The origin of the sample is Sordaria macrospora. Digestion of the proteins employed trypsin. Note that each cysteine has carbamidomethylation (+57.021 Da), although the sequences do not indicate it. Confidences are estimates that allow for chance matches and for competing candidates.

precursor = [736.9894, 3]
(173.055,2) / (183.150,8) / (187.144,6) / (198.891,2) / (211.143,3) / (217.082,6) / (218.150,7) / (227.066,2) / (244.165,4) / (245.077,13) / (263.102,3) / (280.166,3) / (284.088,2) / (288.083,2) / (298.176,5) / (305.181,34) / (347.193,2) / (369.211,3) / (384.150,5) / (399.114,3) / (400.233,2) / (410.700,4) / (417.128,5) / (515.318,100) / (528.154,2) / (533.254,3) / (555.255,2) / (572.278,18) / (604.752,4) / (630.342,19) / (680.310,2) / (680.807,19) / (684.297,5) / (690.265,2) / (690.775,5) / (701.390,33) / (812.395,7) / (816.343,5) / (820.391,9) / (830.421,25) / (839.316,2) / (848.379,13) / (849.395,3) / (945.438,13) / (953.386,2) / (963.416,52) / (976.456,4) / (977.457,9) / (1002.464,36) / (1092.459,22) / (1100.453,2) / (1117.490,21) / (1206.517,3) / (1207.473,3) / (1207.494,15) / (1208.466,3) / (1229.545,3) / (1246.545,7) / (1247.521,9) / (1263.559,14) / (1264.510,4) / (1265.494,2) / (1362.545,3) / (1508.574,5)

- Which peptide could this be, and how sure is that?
  KRDGDEFDEDGDEADPISAK
Match probability: 99%

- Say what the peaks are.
  internal DG 173.055 | internal PI-CO 183.150 | internal PI 211.143 | internal DE-CO 217.082 | y2 218.150 | internal DE-H2O 227.066 | internal DE 245.077 | internal FD 263.102 | internal PIS-H2O 280.166 | internal DGD 288.083 | internal PIS 298.176 | y3 305.181 | internal PISA 369.211 | b3 400.233 | internal DGDE 417.128 | y5 515.318 | b5-NH3 555.255 | b5 572.278 | y6 630.342 | b6-NH3 684.297 | b12 2+ 690.265 | y7 701.390 | a7 820.391 | y8 830.421 | b15-NH3 2+ 839.316 | b7 848.379 | y9 945.438 | b8 963.416 | y10 1002.464 | b9 1092.459 | y11-NH3 1100.453 | y11 1117.490 | b10 1207.494 | y12 1246.545 | b11 1264.510 | b13 1508.574